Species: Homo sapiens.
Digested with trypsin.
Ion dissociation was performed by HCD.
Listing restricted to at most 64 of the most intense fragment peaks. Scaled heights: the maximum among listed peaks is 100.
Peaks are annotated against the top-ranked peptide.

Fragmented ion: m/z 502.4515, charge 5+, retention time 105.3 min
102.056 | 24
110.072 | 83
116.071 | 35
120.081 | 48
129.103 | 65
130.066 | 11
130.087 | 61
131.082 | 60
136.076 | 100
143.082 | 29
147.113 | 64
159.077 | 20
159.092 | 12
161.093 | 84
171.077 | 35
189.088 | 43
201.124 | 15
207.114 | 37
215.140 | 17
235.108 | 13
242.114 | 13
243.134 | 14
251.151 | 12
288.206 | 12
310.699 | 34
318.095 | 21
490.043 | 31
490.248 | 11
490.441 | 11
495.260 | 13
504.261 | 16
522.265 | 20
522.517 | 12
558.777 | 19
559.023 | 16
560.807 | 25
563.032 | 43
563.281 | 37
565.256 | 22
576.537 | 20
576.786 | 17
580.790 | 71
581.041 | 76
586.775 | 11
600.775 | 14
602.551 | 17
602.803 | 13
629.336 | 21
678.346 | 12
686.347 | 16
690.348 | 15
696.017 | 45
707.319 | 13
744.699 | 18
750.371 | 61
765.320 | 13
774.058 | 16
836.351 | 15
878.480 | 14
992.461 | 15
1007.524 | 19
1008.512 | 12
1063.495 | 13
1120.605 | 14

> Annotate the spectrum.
{"Imm-E": 102.056, "Imm-H": 110.072, "Imm-F": 120.081, "y1-H2O": 129.103, "y1-NH3": 130.087, "int(SA-CO)": 131.082, "Imm-Y": 136.076, "y1": 147.113, "int(SA)": 159.077, "a2": 161.093, "b2-H2O": 171.077, "b2": 189.088, "int(AY-CO)": 207.114, "int(EL-CO)": 215.140, "int(AY)": 235.108, "b3-H2O": 242.114, "int(EL)": 243.134, "int(HL)": 251.151, "y5^2": 310.699, "y8-H2O^2": 495.260, "y8^2": 504.261, "y9^2": 560.807, "y10^2": 629.336, "y11^2": 686.347, "y17^3": 696.017, "y18^3": 750.371, "y19^3": 774.058, "y7": 878.480, "y8": 1007.524, "y9": 1120.605}

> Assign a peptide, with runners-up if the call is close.
TSAYSRNDELNHLEEEGRFLK, probability 99%

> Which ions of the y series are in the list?
y1, y5, y7, y8, y9, y10, y11, y17, y18 and y19.

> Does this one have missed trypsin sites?
The chain stayed uncut after R6 and R18, which makes 2.

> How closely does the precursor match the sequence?
Against the calculated m/z of 502.4481, the error is +6.8 ppm.